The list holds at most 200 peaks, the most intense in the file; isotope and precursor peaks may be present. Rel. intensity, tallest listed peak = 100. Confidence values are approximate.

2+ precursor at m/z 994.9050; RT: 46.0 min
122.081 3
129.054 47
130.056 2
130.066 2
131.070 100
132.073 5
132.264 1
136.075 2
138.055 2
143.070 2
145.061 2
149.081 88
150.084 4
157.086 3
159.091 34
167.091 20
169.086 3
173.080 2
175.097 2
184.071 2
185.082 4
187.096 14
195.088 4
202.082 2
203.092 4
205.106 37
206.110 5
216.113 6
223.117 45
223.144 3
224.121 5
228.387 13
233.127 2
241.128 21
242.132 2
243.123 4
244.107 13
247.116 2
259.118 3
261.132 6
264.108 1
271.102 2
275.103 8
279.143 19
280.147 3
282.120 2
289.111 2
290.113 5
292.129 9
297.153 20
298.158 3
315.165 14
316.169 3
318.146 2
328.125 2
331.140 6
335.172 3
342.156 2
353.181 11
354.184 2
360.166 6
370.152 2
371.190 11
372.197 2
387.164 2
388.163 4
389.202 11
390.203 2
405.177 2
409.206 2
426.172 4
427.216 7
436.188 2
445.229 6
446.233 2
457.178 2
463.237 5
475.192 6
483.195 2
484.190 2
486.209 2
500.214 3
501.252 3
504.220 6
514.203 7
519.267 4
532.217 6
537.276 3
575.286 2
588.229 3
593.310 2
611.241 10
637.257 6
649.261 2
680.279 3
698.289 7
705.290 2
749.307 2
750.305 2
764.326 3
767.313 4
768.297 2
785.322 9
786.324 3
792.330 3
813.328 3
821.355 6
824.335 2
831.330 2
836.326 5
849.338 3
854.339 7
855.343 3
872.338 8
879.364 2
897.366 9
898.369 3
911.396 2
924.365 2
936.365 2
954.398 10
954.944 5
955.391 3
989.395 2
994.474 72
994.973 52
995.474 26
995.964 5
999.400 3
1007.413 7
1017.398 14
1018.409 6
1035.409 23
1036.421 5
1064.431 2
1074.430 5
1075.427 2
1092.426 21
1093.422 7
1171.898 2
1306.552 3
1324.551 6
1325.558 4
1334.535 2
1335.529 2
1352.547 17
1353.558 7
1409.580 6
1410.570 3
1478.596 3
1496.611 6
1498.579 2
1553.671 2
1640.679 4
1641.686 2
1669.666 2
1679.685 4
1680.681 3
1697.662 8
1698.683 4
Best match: HGSGSGQSSSYGPYGSGSGWS
Estimated probability: 0.98
Molecular formula: C83H113N25O33
Precursor mass error: +1.1 ppm
Intensity explained: 29%
Bonds covered: 16 of 20
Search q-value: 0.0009
Source protein: Hornerin (HRNR, Q86YZ3)
Residues: 1954-1974
Matched peaks: 136.075 -> Y immonium, 159.091 -> W immonium, 167.091 -> a2, 184.071 -> int(GSG-18), 195.088 -> b2, 202.082 -> int(GSG), 264.108 -> b3-18, 282.120 -> b3, 292.129 -> y2, 318.146 -> int(YGP), 331.140 -> y3-18, 388.163 -> int(GSGW), 405.177 -> int(SYGP), 426.172 -> b5, 436.188 -> y4, 475.192 -> y5-18, 483.195 -> b6, 611.241 -> b7, 637.257 -> y7, 680.279 -> b8-18, 698.289 -> b8, 705.290 -> b15^2, 767.313 -> b9-18, 768.297 -> b9-17, 785.322 -> b9, 786.324 -> b9 13C, 849.338 -> b19^2, 854.339 -> b10-18, 855.343 -> b10-18 13C, 872.338 -> b10, 879.364 -> y9-18, 897.366 -> y9, 898.369 -> y9 13C, 936.365 -> y10-18, 954.398 -> y10, 1007.413 -> a11, 1017.398 -> b11-18, 1018.409 -> b11-18 13C, 1035.409 -> b11, 1036.421 -> b11 13C, 1074.430 -> b12-18, 1075.427 -> b12-18 13C, 1092.426 -> b12, 1093.422 -> b12 13C, 1324.551 -> a14, 1325.558 -> a14 13C, 1334.535 -> b14-18, 1335.529 -> b14-18 13C, 1352.547 -> b14, 1353.558 -> b14 13C, 1409.580 -> b15, 1478.596 -> b16-18, 1496.611 -> b16, 1640.679 -> b18, 1641.686 -> b18 13C, 1679.685 -> b19-18, 1680.681 -> b19-18 13C, 1697.662 -> b19

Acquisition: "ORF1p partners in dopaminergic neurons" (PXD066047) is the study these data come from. Species in the dataset: Homo sapiens and Mus musculus. Sample conditions: material: differentiated dopaminergic neurons. Peptides were generated by digestion with trypsin. Instrument and fragmentation method: Orbitrap Exploris 480, HCD.